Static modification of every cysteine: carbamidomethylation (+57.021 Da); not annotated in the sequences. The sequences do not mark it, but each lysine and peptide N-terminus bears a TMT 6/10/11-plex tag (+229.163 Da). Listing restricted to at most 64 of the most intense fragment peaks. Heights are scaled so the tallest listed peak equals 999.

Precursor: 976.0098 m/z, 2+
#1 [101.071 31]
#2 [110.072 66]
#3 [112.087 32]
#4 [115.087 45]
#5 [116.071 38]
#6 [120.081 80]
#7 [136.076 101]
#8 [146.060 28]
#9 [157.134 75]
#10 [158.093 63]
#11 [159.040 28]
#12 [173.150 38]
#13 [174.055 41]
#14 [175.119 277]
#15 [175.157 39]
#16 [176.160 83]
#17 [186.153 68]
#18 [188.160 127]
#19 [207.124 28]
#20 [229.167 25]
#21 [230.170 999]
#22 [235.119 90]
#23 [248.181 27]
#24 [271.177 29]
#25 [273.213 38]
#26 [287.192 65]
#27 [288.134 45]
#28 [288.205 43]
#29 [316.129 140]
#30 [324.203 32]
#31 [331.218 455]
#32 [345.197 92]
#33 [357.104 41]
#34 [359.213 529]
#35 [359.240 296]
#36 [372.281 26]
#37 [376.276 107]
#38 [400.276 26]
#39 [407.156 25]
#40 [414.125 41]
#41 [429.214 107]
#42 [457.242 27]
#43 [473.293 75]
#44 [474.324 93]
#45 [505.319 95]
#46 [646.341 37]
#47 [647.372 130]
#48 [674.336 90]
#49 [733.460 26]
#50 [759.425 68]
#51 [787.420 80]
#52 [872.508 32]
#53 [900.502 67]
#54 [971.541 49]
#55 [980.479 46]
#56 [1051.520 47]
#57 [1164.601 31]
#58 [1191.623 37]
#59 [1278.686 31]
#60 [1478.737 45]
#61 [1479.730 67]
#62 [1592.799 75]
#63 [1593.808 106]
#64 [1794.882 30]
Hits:
- EPW(+31.99)LLASQYQDAIR [probable, 90%]
Mods: dioxidation on W3; Elemental formula: C85[13C]4H136N21[15N]O27; Theoretical neutral mass: 1950.0050 Da; Share of listed intensity explained: 65%; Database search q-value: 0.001; Measured neutral mass: 1950.005 Da
Ion assignments:
imm. Q	101.071
imm. R-NH3	112.087
imm. Y	136.076
y1-NH3	158.093
y1	175.119
intact tag	230.170
y2-NH3	271.177
int(PW(+31.99)-CO)	288.134
y2	288.205
int(PW(+31.99))	316.129
a1	331.218
b1	359.213
y3	359.240
int(YQD)	407.156
int(PW(+31.99)L)	429.214
y4-NH3	457.242
a3	646.341
b3	674.336
a4	759.425
b4	787.420
a5	872.508
b5	900.502
b6	971.541
y8	980.479
y9	1051.520
y10	1164.601
y12-NH3	1478.737
y12-NH3 13C	1479.730

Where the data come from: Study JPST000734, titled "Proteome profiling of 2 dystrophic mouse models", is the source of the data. This one is from Mus musculus. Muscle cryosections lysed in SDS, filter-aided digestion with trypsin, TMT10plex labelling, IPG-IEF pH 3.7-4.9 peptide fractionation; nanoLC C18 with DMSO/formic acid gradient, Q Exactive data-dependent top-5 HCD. Experimental condition: strain: C57BL/6 background; material: tibialis anterior muscle; health: mixed: healthy and Duchenne muscular dystrophy models; time: 80 weeks of age; multiplexed genotypes: wild type, mdx, mdx52 (3 mice each); fraction: IEF fraction 35. Protein digestion was performed with trypsin. For these measurements the instrument was Q Exactive and fragmentation was done by HCD.